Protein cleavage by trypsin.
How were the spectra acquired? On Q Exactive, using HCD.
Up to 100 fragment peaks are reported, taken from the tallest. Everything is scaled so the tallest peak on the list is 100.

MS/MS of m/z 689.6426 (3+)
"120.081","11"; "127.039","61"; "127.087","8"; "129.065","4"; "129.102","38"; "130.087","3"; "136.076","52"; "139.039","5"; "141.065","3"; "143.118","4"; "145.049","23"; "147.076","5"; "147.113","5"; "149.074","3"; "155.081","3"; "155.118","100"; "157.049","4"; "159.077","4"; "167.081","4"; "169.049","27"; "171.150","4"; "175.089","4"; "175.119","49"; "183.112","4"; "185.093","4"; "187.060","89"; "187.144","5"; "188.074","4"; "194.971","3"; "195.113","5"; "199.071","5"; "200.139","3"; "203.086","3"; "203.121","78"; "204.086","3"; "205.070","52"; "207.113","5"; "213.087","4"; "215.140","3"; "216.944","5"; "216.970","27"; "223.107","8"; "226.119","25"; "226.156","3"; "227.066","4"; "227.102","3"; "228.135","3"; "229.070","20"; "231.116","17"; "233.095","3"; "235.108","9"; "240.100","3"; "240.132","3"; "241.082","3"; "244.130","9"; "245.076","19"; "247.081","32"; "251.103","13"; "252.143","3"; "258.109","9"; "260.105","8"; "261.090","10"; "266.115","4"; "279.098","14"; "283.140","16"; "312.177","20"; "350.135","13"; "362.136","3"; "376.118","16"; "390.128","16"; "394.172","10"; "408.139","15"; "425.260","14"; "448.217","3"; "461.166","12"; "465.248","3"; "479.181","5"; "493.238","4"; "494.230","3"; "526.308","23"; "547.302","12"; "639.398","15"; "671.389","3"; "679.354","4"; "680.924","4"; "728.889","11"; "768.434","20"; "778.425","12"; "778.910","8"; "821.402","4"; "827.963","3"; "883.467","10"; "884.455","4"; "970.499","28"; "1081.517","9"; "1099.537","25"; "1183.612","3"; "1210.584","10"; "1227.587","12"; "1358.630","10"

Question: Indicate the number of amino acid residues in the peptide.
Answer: A total of 17 residues.

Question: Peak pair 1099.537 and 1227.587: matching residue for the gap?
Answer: The gap is 128.050, which matches glutamine (Q), residue mass 128.059.

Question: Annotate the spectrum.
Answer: [(175.119, "y1 +R"), (312.177, "y2 +H"), (425.260, "y3 +L"), (526.308, "y4 +T"), (639.398, "y5 +L"), (768.434, "y6 +E"), (883.467, "y7 +D"), (970.499, "y8 +S"), (1099.537, "y9 +E"), (1227.587, "y10 +Q"), (1358.630, "y11 +M"), (231.116, "b2 +VM"), (1081.517, "y9-H2O"), (203.121, "a2"), (350.135, "int(DYA)"), (376.118, "int(MED)"), (390.128, "int(EDY-H2O)"), (408.139, "int(EDY)"), (136.076, "immonium Y")]

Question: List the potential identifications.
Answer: VMEDYAMQESDELTLHR (prob. 99%)

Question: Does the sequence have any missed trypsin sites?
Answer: Missed sites: 0.

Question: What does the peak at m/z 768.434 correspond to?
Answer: m/z 768.434 represents y6, namely the last 6 residues (ELTLHR), charge 1+.

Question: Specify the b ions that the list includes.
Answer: b2.